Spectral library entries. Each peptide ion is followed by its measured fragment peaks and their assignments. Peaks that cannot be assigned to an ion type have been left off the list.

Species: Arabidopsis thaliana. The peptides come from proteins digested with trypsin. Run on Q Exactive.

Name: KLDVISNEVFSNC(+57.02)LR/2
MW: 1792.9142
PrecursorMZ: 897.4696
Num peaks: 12
456.284 60 b4
649.309 71 y5
796.379 175 y6
888.462 128 precursor-H2O^2
1024.490 94 y8
1138.535 191 y9
1207.558 151 y10-H2O
1225.570 999 y10
1338.651 689 y11
1437.723 168 y12
1552.747 470 y13
1665.832 159 y14
Chance of being right: 0.99